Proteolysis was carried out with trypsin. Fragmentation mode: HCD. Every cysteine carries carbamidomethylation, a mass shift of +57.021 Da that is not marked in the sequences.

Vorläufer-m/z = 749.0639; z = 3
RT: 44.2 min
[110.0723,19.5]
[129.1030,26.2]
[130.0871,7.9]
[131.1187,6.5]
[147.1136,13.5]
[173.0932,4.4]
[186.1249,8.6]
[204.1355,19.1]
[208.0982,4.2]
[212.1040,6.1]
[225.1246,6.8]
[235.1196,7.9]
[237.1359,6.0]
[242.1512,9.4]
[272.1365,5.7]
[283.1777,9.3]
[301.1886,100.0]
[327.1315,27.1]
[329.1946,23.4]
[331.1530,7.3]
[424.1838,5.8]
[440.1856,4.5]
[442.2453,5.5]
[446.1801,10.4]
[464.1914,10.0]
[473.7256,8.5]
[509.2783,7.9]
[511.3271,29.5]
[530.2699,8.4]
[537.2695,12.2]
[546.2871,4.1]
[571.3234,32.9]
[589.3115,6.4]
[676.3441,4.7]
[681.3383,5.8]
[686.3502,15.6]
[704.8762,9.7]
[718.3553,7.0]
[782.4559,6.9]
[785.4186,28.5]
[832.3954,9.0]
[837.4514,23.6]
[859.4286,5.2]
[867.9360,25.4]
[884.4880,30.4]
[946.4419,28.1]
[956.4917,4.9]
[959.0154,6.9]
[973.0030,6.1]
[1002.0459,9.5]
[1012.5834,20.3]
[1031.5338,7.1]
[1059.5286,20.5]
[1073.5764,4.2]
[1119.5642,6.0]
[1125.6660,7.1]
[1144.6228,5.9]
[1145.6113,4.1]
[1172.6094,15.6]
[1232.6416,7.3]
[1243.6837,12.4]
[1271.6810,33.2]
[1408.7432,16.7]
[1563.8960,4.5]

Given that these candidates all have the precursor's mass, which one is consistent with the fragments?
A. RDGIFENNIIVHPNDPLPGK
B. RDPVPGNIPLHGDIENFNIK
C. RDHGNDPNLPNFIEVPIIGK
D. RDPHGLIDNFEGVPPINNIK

RDGIFENNIIVHPNDPLPGK, listed as A.

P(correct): 99%
Matched peaks: 147.1136 y1; 204.1355 y2; 301.1886 y3; 511.3271 y5; 837.4514 y8; 1073.5764 y10; 959.0154 y17++; 272.1365 b2; 442.2453 b4; 589.3115 b5; 718.3553 b6; 832.3954 b7; 946.4419 b8; 473.7256 b8++; 1059.5286 b9; 530.2699 b9++; 1172.6094 b10; 1271.6810 b11; 1408.7432 b12; 704.8762 b12++; 867.9360 b15++; 973.0030 b17++; 129.1030 y1-H2O; 130.0871 y1-NH3; 186.1249 y2-H2O; 283.1777 y3-H2O; 956.4917 y9-H2O; 859.4286 b15-NH3++; 1031.5338 a9; 1144.6228 a10; 1243.6837 a11; 212.1040 int PN; 235.1196 int HP; 237.1359 int VH; 327.1315 int PND; 424.1838 int PNDP; 464.1914 int HPND; 537.2695 int PNDPL; 110.0723 H immonium